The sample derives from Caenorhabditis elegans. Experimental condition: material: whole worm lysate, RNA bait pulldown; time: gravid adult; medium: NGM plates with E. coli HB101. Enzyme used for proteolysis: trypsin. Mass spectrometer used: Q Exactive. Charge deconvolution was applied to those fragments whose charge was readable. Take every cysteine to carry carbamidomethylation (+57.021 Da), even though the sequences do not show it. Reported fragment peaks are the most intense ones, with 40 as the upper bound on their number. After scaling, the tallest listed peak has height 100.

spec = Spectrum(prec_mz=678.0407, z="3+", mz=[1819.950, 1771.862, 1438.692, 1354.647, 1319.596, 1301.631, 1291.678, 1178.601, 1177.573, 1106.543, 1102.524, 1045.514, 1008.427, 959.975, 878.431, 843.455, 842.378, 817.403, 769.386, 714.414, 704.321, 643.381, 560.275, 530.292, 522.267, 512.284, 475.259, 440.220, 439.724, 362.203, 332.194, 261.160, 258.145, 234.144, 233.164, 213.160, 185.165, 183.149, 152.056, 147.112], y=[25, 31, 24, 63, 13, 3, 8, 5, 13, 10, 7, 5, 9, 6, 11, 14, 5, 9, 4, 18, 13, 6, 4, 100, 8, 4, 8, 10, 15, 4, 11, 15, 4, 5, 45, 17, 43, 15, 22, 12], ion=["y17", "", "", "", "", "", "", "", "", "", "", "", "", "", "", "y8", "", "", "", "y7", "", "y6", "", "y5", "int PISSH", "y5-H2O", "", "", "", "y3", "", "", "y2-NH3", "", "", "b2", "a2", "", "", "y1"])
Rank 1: VLPISSHIENVEAIPASQK
Reliability: 90%
PTMs: none; Chemical formula: C90H150N24O29; Intensity explained: 40%; Bonds covered: 7 of 18; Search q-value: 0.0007; Protein's organism: Caenorhabditis elegans; Observed mass: 2031.100 Da